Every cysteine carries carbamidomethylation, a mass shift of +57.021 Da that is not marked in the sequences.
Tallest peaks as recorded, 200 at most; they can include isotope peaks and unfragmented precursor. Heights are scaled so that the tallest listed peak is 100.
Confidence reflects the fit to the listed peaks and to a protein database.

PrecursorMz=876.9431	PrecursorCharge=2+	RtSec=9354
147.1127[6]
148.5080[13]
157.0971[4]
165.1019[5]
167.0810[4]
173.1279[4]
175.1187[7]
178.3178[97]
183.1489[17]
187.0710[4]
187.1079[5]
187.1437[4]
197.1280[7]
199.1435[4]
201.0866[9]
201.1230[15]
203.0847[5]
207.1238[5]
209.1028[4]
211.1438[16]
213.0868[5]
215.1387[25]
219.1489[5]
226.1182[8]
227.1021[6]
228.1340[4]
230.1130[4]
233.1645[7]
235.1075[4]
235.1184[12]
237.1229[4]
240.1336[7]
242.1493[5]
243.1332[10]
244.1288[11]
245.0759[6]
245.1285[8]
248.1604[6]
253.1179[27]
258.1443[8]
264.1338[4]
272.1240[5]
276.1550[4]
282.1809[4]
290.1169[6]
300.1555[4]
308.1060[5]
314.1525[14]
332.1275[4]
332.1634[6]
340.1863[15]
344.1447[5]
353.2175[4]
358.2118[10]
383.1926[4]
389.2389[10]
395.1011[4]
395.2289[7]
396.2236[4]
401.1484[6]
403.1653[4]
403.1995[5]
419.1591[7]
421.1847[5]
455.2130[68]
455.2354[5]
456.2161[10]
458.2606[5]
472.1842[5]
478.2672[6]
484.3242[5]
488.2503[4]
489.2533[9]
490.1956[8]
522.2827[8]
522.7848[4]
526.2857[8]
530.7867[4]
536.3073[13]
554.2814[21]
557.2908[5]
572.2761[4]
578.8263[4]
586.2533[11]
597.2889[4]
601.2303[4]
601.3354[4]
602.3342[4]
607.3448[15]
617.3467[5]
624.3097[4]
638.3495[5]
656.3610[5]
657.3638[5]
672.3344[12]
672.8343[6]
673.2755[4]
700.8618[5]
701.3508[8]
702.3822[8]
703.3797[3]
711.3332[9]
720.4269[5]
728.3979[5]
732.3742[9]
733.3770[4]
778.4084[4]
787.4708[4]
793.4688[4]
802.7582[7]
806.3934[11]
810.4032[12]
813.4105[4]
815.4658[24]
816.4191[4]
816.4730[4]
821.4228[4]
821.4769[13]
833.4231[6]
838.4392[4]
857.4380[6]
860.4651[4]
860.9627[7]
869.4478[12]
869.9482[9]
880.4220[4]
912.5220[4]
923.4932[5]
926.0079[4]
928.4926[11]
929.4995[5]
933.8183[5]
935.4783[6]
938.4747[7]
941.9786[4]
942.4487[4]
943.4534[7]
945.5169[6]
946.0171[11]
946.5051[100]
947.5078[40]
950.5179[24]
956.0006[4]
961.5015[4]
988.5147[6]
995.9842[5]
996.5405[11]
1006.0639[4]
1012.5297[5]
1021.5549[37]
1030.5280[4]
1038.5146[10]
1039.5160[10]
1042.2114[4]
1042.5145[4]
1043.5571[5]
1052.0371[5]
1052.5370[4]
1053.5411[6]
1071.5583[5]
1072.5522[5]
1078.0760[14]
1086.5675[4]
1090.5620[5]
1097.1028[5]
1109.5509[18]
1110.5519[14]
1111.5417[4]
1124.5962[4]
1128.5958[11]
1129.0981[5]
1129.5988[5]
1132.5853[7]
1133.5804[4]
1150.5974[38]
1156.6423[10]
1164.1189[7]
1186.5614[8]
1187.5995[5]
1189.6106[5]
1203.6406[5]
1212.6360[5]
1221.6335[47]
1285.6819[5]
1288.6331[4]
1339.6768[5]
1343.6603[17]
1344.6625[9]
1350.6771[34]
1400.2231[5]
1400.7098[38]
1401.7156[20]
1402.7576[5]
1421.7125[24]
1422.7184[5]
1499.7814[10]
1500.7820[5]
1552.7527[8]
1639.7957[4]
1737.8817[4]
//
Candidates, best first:
#1 ISMAEAEAETIAFLEK 99%
Elemental formula: C77H125N17O27S
Matched intensity: 20%
Cleavages seen: 15 of 15
Residues the ladder does not order: none
Fragment annotation:
147.1127	y1+
173.1279	a2+
201.1230	b2+
258.1443	y2-H2O+
272.1240	int. AEA
276.1550	y2+
290.1169	int. SMA
314.1525	b3-H2O+
332.1275	int. MAE
332.1634	b3+
389.2389	y3+
403.1653	int. MAEA
403.1995	b4+
419.1591	int. SMAE
536.3073	y4+
607.3448	y5+
720.4269	y6+
821.4769	y7+
950.5179	y8+
1021.5549	y9+
1132.5853	y10-H2O+
1133.5804	y10-H2O+ iso1
1150.5974	y10+
1221.6335	y11+
1350.6771	y12+
1421.7125	y13+
1422.7184	y13+ iso1
1552.7527	y14+
1639.7957	y15+

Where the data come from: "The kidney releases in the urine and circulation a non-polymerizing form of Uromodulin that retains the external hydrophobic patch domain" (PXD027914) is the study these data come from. The study asks whether a non-polymerizing form of uromodulin that keeps the external hydrophobic patch (THP+EHP) exists in urine and serum. Uromodulin was immunoprecipitated from human urine (after removing polymerizing THP) or from serum and digested with trypsin or chymotrypsin to map its C terminus by LC-MS/MS with different fragmentation modes. Experimental condition: organism: Homo sapiens; method: Orbitrap Fusion Lumos, trypsin digest, EThcD. Protease: trypsin. Tandem mass spectra were obtained by HCD.